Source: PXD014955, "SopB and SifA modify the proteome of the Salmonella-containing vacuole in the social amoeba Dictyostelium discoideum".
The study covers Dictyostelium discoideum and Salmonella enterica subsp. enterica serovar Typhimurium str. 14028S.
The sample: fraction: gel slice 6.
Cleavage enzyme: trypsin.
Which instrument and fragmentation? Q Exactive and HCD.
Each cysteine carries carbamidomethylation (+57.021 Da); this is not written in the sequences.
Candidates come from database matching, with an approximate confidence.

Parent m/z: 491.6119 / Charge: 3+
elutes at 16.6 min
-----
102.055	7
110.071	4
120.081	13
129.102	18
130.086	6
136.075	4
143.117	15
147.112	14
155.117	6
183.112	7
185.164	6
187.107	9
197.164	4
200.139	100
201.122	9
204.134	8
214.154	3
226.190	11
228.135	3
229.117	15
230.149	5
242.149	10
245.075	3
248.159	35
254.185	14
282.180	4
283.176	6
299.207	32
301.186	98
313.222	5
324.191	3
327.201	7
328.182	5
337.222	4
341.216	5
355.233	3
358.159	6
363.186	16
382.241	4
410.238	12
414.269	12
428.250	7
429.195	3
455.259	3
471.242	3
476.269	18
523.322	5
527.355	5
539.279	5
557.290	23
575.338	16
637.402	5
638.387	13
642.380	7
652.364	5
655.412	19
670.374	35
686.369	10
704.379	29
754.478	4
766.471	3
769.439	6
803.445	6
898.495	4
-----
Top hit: KAIDELVEVLDTK (99%)
Formula: C65H113N15O23 | Mass error: +0.3 ppm | Bonds covered: 11 of 12 | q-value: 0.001 | Precursor neutral mass: 1471.814 Da | Order not shown by the fragments: K1-A2
Explained peaks:
102.06 Imm-E
129.10 y1-H2O
130.09 y1-NH3
147.11 y1
183.11 b2-NH3
200.14 b2
201.12 internal ID-CO
229.12 internal ID
230.15 y2-H2O
245.08 internal DE
248.16 y2
313.22 b3
358.16 internal IDE
363.19 y3
410.24 b4-H2O
428.25 b4
429.20 internal AIDE
471.24 internal IDEL
476.27 y4
539.28 b5-H2O
557.29 b5
575.34 y5
642.38 a6
652.36 b6-H2O
670.37 b6
686.37 y6-H2O
704.38 y6
769.44 b7
803.45 y7